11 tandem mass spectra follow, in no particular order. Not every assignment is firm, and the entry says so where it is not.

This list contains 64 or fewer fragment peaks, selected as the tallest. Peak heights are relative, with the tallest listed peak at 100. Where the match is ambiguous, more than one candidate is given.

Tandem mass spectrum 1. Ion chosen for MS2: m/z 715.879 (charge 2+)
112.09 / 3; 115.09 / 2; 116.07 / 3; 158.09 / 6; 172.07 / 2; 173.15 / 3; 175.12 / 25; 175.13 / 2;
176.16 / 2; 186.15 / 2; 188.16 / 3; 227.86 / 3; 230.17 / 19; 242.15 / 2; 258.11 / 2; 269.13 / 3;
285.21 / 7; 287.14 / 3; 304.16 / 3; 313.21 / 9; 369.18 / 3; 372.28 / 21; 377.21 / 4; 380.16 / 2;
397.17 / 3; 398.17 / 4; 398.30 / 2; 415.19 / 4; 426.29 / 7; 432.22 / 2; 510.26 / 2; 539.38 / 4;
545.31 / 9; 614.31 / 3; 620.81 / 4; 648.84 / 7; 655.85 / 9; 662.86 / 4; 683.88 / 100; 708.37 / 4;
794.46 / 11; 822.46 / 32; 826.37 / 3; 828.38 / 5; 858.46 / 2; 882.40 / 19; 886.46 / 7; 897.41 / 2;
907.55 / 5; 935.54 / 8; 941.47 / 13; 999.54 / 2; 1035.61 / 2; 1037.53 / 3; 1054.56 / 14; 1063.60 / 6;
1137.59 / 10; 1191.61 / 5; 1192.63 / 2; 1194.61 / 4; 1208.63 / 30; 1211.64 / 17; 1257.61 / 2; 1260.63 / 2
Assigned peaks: 175.12 is y1+ +R, 304.16 is y2+ +E, 432.22 is y3+ +Q, 545.31 is y4+ +I, 828.38 is y7+ +D[Dehydrated]GE, 941.47 is y8+ +L, 1054.56 is y9+ +I, 377.21 is b1+ +[TMT6plex]-M[Oxidation], 886.46 is b6+, 999.54 is b7+ +I, 158.09 is y1-NH3+, 287.14 is y2-NH3+, 415.19 is y3-NH3+, 1037.53 is y9-NH3+, 426.29 is b2-CH4SO+, 539.38 is b3-CH4SO+, 822.46 is b6-CH4SO+, 935.54 is b7-CH4SO+, 1063.60 is b8-CH4SO+, 858.46 is a6+, 683.88 is prec-CH4SO++, 112.09 is Imm-R-NH3, 230.17 is intact tag
Top hit: [TMT6plex]-M[Oxidation]ILD[Dehydrated]GEIQER - fair; else [TMT6plex]-M[Oxidation]ILDGE[Dehydrated]IQER - speculative
Observed mass: 1429.743 Da

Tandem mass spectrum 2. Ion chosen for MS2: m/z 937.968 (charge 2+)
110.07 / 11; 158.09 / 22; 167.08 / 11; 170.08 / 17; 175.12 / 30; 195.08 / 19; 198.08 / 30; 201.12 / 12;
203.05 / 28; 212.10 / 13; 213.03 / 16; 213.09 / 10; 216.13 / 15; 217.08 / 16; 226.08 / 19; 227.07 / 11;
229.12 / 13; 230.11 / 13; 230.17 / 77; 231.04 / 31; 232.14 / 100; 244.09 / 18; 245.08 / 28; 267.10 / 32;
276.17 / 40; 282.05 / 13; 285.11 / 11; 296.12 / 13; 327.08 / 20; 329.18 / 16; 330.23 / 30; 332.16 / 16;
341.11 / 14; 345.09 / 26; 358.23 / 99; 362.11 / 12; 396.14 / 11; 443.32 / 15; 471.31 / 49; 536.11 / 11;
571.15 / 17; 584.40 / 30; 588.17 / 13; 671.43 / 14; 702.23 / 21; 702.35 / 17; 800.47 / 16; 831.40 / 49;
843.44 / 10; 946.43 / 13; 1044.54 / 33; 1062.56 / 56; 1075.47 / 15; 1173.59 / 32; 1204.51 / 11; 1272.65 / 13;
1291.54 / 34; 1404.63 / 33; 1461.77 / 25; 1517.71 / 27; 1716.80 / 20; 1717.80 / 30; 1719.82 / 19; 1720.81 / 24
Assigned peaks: 175.12 is y1+ +R, 232.14 is y2+ +G, 702.35 is y6+, 831.40 is y7+ +E, 946.43 is y8+ +D, 1075.47 is y9+ +E, 1204.51 is y10+ +E, 1291.54 is y11+ +S, 1404.63 is y12+ +L, 1517.71 is y13+ +I, 358.23 is b1+ +[TMT6plex]-Q, 471.31 is b2+ +I, 584.40 is b3+ +L, 671.43 is b4+ +S, 800.47 is b5+ +E, 1044.54 is b7+ +ED, 1173.59 is b8+ +E, 1272.65 is b9+ +V, 158.09 is y1-NH3+, 330.23 is a1+, 443.32 is a2+, 201.12 is internal-LS, 217.08 is internal-SE, 227.07 is internal-ED-H2O, 229.12 is internal-EV, 244.09 is internal-QN[Deamidated], 245.08 is internal-ED, 230.17 is intact tag
Top hit: [TMT6plex]-QILSEEDEVQQN[Deamidated]GR - good
Calculated monoisotopic mass: 1873.9220 Da
Observed mass: 1873.921 Da

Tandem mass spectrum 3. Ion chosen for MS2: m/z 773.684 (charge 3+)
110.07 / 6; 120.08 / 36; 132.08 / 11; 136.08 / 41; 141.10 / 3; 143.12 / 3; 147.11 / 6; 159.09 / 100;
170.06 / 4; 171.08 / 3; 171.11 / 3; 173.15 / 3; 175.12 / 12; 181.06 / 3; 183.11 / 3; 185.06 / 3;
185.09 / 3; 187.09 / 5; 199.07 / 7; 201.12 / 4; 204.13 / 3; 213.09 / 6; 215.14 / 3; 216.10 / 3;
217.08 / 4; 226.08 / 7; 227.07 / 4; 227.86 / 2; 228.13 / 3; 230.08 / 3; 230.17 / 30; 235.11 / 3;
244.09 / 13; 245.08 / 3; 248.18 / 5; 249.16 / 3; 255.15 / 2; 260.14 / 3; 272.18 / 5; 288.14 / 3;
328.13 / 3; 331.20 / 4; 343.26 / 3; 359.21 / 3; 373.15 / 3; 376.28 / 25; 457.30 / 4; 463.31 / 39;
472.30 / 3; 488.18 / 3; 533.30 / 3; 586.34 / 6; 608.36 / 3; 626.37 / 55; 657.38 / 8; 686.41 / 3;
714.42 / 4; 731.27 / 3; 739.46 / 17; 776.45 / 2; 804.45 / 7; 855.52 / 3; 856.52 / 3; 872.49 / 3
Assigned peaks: 376.28 is y1+ +K[TMT6plex], 463.31 is y2+ +S, 626.37 is y3+ +Y, 739.46 is y4+ +I, 244.09 is b2+ +EN, 608.36 is y3-H2O+, 226.08 is b2-H2O+, 227.07 is b2-NH3+, 373.15 is b3-H2O+, 488.18 is b4-H2O+, 731.27 is b6-H2O+, 216.10 is a2+, 199.07 is internal-DT-H2O, 217.08 is internal-DT, 230.08 is internal-DN, 245.08 is internal-ED, 260.14 is internal-TW-CO, 288.14 is internal-TW, 120.08 is Imm-F, 136.08 is Imm-Y, 159.09 is Imm-W, 230.17 is intact tag
Top hit: ENFDNENWEDTWIYSK[TMT6plex] - good
Calculated monoisotopic mass: 2318.0330 Da
Organism: Drosophila melanogaster
Observed mass: 2318.030 Da

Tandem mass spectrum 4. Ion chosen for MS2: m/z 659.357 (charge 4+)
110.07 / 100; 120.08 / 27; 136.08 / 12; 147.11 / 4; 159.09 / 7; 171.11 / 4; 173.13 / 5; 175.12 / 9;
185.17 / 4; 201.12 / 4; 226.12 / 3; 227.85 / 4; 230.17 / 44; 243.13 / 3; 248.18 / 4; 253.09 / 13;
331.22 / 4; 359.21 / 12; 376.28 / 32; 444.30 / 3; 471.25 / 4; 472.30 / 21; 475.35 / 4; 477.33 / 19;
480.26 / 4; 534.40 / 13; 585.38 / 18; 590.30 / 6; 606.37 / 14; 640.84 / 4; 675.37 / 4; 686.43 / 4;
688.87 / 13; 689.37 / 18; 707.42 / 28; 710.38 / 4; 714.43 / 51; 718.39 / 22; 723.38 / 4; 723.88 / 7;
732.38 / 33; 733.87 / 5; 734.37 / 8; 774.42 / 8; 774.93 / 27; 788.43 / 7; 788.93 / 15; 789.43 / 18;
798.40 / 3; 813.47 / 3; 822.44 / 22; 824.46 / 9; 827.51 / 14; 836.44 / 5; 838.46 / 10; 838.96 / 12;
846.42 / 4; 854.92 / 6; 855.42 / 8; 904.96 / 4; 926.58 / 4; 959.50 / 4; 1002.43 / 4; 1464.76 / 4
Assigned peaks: 376.28 is y1+ +K[TMT6plex], 477.33 is y2+ +T, 606.37 is y3+ +E, 707.42 is y4+ +T, 822.44 is y5+ +D, 959.50 is y6+ +H, 480.26 is y6++, 733.87 is y11++, 854.92 is y13++ +NQ, 359.21 is b1+ +[TMT6plex]-E, 472.30 is b2+ +L, 585.38 is b3+ +I, 714.43 is b4+ +E, 827.51 is b5+ +I, 926.58 is b6+ +V, 471.25 is y6-H2O++, 331.22 is a1+, 444.30 is a2+, 686.43 is a4+, 173.13 is internal-SI-CO, 201.12 is internal-SI, 243.13 is internal-IE, 253.09 is internal-HD, 110.07 is Imm-H, 230.17 is intact tag, 734.37 is y11++ isotope, 855.42 is y13++ isotope
Top hit: [TMT6plex]-ELIEIVNQGESIVHDTETK[TMT6plex] with a sodium ion in place of a proton (+21.982 Da); the site is not settled - good
Organism: Drosophila melanogaster
Observed mass: 2633.399 Da

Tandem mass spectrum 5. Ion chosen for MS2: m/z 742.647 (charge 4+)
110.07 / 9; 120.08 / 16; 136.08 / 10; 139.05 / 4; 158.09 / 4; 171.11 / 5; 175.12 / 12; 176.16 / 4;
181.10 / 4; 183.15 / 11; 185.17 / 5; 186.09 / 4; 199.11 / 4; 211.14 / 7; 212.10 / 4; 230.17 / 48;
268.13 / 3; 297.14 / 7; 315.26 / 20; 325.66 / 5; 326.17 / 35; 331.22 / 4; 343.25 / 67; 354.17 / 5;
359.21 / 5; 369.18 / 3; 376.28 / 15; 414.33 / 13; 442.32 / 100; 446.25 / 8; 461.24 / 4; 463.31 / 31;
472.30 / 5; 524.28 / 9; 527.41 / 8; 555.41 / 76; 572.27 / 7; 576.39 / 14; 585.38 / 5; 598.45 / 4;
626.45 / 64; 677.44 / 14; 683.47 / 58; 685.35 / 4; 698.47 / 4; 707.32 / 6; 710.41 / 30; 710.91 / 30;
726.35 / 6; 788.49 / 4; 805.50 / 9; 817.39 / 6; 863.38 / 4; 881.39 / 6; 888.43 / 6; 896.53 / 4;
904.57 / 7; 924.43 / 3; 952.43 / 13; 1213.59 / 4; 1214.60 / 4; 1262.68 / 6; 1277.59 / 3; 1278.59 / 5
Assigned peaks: 376.28 is y1+ +K[TMT6plex], 463.31 is y2+ +S, 576.39 is y3+ +I, 677.44 is y4+ +T, 805.50 is y5+ +Q, 904.57 is y6+ +V, 331.22 is b1+ +[TMT6plex]-T, 446.25 is b2+ +D, 707.32 is b5+ +M[Oxidation]GG, 881.39 is b7+ +SS, 952.43 is b8+ +A, 1277.59 is b11+ +PLD, 817.39 is b7-CH4SO+, 863.38 is b7-H2O+, 888.43 is b8-CH4SO+, 1213.59 is b11-CH4SO+, 924.43 is a8+, 230.17 is intact tag, 1214.60 is b11-CH4SO+ isotope, 1278.59 is b11+ isotope
Top hit: [TMT6plex]-TDM[Oxidation]GGSSAPLDVPTSTGQIVQTISK[TMT6plex] at M+3 - firm
Calculated monoisotopic mass: 2963.5527 Da
Organism: Drosophila melanogaster
Observed mass: 2966.559 Da (M+3 peak)

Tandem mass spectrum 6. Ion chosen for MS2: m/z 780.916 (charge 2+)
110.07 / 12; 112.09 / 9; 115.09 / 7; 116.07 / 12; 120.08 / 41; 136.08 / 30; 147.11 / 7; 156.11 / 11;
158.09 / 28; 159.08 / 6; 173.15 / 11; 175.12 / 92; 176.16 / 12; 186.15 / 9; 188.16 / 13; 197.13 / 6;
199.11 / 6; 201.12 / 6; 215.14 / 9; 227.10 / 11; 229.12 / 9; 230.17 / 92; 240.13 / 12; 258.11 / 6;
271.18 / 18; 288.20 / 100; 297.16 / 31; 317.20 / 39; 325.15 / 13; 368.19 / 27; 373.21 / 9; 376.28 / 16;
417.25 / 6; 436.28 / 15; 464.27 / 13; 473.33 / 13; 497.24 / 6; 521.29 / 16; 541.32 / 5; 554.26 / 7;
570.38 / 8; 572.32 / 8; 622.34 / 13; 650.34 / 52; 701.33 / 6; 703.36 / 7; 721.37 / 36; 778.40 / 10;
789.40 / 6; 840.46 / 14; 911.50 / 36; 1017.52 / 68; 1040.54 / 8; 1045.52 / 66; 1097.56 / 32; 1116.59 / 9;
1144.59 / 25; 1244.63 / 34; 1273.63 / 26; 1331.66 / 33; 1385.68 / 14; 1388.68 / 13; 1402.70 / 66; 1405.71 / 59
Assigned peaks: 175.12 is y1+ +R, 288.20 is y2+ +L, 417.25 is y3+ +E, 840.46 is y8+, 911.50 is y9+ +A, 1040.54 is y10+ +E, 1097.56 is y11+ +G, 1244.63 is y12+ +F, 317.20 is b1+ +[TMT6plex]-S, 464.27 is b2+ +F, 521.29 is b3+ +G, 650.34 is b4+ +E, 721.37 is b5+ +A, 778.40 is b6+ +G, 1045.52 is b9+ +D[Dehydrated]GL, 1144.59 is b10+ +V, 1273.63 is b11+ +E, 158.09 is y1-NH3+, 271.18 is y2-NH3+, 703.36 is b5-H2O+, 436.28 is a2+, 622.34 is a4+, 1017.52 is a9+, 1116.59 is a10+, 201.12 is internal-VE-CO, 229.12 is internal-VE, 258.11 is internal-GEA, 325.15 is internal-GD[Dehydrated]GL, 112.09 is Imm-R-NH3, 120.08 is Imm-F, 230.17 is intact tag
Top hit: [TMT6plex]-SFGEAGD[Dehydrated]GLVELR - good
Calculated monoisotopic mass: 1559.8147 Da
Organism: Drosophila melanogaster
Observed mass: 1559.817 Da

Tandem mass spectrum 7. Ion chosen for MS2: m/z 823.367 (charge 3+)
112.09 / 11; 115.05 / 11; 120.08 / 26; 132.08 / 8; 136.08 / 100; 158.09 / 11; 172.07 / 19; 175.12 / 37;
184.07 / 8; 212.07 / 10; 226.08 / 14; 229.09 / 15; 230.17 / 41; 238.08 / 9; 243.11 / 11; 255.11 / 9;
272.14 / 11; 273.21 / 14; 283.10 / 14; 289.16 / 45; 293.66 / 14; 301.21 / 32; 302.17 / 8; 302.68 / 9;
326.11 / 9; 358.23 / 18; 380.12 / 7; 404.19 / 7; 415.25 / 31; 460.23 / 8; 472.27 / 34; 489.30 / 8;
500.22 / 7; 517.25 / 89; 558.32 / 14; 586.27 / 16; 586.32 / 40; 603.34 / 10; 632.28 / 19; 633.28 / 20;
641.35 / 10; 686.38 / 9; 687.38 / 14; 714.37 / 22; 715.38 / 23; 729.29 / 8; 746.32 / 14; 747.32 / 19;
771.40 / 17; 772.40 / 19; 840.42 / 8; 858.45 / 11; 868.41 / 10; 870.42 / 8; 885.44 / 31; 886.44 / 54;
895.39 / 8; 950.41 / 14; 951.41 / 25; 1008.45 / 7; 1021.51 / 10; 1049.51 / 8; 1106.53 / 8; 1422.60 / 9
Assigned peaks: 175.12 is y1+ +R, 289.16 is y2+ +N, 460.23 is y4+ +GN, 517.25 is y5+ +G, 632.28 is y6+ +N[Deamidated], 746.32 is y7+ +N, 950.41 is y9+ +GF, 301.21 is b1+ +[TMT6plex]-A, 358.23 is b2+ +G, 415.25 is b3+ +G, 472.27 is b4+ +G, 586.32 is b5+ +N, 714.37 is b6+ +Q, 771.40 is b7+ +G, 885.44 is b8+ +N, 158.09 is y1-NH3+, 272.14 is y2-NH3+, 500.22 is y5-NH3+, 729.29 is y7-NH3+, 868.41 is b8-NH3+, 273.21 is a1+, 558.32 is a5+, 686.38 is a6+, 115.05 is internal-GG, 172.07 is internal-GN, 229.09 is internal-NN, 243.11 is internal-NQ, 112.09 is Imm-R-NH3, 120.08 is Imm-F, 136.08 is Imm-Y, 230.17 is intact tag
Top hit: [TMT6plex]-AGGGNQGNYGGNNQGFNN[Deamidated]GGNNR - firm
Calculated monoisotopic mass: 2467.0812 Da
Observed mass: 2467.079 Da

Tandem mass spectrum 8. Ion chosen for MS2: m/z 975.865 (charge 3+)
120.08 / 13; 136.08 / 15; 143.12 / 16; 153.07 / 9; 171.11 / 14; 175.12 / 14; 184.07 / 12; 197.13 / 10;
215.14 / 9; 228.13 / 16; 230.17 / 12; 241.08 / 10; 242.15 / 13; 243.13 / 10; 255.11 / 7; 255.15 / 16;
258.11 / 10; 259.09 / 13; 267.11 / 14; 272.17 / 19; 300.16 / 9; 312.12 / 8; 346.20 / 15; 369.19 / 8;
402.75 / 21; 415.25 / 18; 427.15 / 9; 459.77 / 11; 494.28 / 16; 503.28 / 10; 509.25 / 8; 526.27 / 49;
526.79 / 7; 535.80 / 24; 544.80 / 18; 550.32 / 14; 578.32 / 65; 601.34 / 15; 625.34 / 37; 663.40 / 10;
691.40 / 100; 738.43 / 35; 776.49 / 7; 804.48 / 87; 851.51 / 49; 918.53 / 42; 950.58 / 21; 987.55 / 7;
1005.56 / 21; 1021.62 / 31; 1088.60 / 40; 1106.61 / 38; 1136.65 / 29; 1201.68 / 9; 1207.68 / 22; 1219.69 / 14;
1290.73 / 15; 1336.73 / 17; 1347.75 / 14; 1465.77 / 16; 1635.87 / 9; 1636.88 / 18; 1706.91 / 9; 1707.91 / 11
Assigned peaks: 175.12 is y1+ +R, 272.17 is y2+ +P, 526.27 is y5+ +GT[Dehydrated]N, 625.34 is y6+ +V, 738.43 is y7+ +L, 851.51 is y8+ +L, 950.58 is y9+ +V, 1021.62 is y10+ +A, 1136.65 is y11+ +D, 1207.68 is y12+ +A, 1336.73 is y13+ +E, 1465.77 is y14+ +E, 1635.87 is y16+ +GL, 1706.91 is y17+ +A, 415.25 is b2+ +[TMT6plex]-AN, 578.32 is b3+ +Y, 691.40 is b4+ +L, 804.48 is b5+ +L, 918.53 is b6+ +N, 1005.56 is b7+ +S, 1106.61 is b8+ +T, 1219.69 is b9+ +I, 1290.73 is b10+ +A, 1347.75 is b11+ +G, 255.15 is y2-NH3+, 369.19 is y3-NH3+, 509.25 is y5-NH3+, 987.55 is b7-H2O+, 1088.60 is b8-H2O+, 1201.68 is b9-H2O+, 550.32 is a3+, 663.40 is a4+, 776.49 is a5+, 143.12 is internal-GL-CO, 171.11 is internal-GL, 197.13 is internal-TI-H2O, 215.14 is internal-TI, 228.13 is internal-LN, 241.08 is internal-EE-H2O, 242.15 is internal-IAG, 243.13 is internal-LE, 255.11 is internal-GT[Dehydrated]N, 258.11 is internal-ADA, 259.09 is internal-EE, 300.16 is internal-GLE, 136.08 is Imm-Y, 230.17 is intact tag, 1707.91 is y17+ isotope
Top hit: [TMT6plex]-ANYLLNSTIAGLEEADAVLLVGT[Dehydrated]NPR - good
Calculated monoisotopic mass: 2924.5810 Da
Observed mass: 2924.573 Da

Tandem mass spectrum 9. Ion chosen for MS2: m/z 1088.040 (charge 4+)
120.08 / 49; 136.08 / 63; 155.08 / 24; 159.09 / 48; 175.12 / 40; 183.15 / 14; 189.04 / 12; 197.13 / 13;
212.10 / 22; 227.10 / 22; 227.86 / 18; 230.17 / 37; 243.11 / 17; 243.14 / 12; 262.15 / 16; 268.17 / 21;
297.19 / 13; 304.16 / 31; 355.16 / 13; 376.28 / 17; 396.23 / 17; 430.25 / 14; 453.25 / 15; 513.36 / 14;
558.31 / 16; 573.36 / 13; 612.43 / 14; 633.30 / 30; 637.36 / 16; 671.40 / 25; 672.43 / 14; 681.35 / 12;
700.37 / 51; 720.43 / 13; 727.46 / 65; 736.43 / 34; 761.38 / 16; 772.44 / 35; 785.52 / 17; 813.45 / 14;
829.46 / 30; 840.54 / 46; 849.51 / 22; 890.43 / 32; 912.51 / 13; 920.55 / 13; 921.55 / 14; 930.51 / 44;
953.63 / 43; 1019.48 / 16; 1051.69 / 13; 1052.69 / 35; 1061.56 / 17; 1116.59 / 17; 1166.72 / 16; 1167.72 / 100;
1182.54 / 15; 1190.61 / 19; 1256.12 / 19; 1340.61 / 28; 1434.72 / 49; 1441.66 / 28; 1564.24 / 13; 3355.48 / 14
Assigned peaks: 175.12 is y1+ +R, 304.16 is y2+ +E, 700.37 is y6+, 813.45 is y7+ +L, 1061.56 is y9+ +FT, 1190.61 is y10+ +E, 637.36 is b3+ +[TMT6plex]-FM[Oxidation]L, 736.43 is b4+ +V, 849.51 is b5+ +L, 920.55 is b6+ +A, 573.36 is b3-CH4SO+, 672.43 is b4-CH4SO+, 785.52 is b5-CH4SO+, 268.17 is internal-LPG, 355.16 is internal-PEQ, 120.08 is Imm-F, 136.08 is Imm-Y, 230.17 is intact tag, 921.55 is b6+ isotope
Top hit: [TMT6plex]-FM[Oxidation]LVLASNTPEQFDYAINDRLDEMVEFTLPGLEER at M+1 - speculative; else [TMT6plex]-FM[Oxidation]LVLASNTPEQFDYAIN[Deamidated]DRLDEMVEFTLPGLEER - speculative
Observed mass: 4348.131 Da (M+1 peak)

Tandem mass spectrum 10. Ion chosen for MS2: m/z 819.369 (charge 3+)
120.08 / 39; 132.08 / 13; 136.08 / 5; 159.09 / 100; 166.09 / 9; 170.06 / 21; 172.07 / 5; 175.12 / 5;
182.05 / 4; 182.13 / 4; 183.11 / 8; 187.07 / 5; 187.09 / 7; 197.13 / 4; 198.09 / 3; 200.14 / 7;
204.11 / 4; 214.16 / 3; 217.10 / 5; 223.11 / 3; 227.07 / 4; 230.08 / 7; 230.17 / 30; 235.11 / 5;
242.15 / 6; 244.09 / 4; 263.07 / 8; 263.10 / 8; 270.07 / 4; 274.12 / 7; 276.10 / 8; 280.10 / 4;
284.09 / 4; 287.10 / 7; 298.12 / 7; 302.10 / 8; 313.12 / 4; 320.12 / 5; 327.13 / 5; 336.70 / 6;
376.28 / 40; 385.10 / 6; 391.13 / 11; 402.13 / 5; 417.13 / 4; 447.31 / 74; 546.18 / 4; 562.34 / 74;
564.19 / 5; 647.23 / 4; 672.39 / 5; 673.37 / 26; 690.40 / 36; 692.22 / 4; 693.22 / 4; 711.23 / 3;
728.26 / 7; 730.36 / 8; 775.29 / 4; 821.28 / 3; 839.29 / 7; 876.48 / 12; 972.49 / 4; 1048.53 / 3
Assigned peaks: 376.28 is y1+ +K[TMT6plex], 447.31 is y2+ +A, 562.34 is y3+ +D, 690.40 is y4+ +Q, 876.48 is y5+ +W, 1048.53 is y7+ +GD, 263.10 is b2+ +FD, 320.12 is b3+ +G, 564.19 is b5+ +ED, 711.23 is b6+ +M[Oxidation], 839.29 is b7+ +Q, 672.39 is y4-H2O+, 673.37 is y4-NH3+, 336.70 is y4-H2O++, 546.18 is b5-H2O+, 647.23 is b6-CH4SO+, 693.22 is b6-H2O+, 775.29 is b7-CH4SO+, 821.28 is b7-H2O+, 235.11 is a2+, 172.07 is internal-NG, 187.07 is internal-GE, 214.16 is internal-QI-CO, 230.08 is internal-DN, 242.15 is internal-QI, 244.09 is internal-QD, 263.07 is internal-DM[Oxidation], 276.10 is internal-M[Oxidation]Q, 284.09 is internal-DGE-H2O, 287.10 is internal-DNG, 302.10 is internal-DGE, 391.13 is internal-DM[Oxidation]Q, 402.13 is internal-DNGD, 417.13 is internal-DGED, 120.08 is Imm-F, 159.09 is Imm-W, 230.17 is intact tag
Top hit: FDGEDM[Oxidation]QIQVDNGDWQDAK[TMT6plex] - firm
Calculated monoisotopic mass: 2455.0801 Da
Organism: Drosophila melanogaster
Observed mass: 2455.085 Da

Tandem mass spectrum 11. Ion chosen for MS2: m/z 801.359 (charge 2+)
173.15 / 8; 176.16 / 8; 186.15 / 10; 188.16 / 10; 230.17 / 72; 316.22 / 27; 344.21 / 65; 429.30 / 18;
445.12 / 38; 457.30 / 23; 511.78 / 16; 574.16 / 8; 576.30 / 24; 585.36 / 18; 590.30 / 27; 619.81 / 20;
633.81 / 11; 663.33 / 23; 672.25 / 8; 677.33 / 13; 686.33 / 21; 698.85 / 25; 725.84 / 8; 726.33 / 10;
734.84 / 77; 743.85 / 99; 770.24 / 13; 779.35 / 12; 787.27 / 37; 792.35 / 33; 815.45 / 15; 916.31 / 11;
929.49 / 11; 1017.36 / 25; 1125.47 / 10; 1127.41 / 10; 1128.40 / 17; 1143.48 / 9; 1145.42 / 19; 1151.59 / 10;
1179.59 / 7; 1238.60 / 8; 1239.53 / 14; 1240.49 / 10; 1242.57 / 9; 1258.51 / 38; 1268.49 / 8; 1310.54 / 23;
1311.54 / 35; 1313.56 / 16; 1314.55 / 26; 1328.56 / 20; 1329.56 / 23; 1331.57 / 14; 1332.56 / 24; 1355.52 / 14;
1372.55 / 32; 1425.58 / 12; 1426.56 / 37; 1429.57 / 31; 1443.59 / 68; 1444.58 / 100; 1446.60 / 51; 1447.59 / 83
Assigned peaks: 445.12 is y4+, 574.16 is y5+ +E, 787.27 is y7+ +NV, 916.31 is y8+ +E, 1017.36 is y9+ +T, 1145.42 is y10+ +Q, 1258.51 is y11+ +L, 344.21 is b1+ +[TMT6plex]-N, 457.30 is b2+ +L, 585.36 is b3+ +Q, 815.45 is b5+ +TE, 929.49 is b6+ +N, 770.24 is y7-NH3+, 1127.41 is y10-H2O+, 1128.40 is y10-NH3+, 1240.49 is y11-H2O+, 316.22 is a1+, 429.30 is a2+, 792.35 is prec-H2O++, 230.17 is intact tag
Top hit: [TMT6plex]-NLQTENVESSDD with a sodium ion in place of a proton (+21.982 Da) (unlocalised) - good
Organism: Drosophila melanogaster
Observed mass: 1600.703 Da

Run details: Source organism: Drosophila melanogaster. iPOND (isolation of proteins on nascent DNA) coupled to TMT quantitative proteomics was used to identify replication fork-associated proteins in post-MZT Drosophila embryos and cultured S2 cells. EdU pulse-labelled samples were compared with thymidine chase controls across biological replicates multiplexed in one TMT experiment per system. Sample details: extract: iPOND streptavidin pull-down of EdU-labelled nascent chromatin; multiplexed conditions: EdU pulse and thymidine chase replicates. Digest: trypsin. Peptide fragmentation: HCD.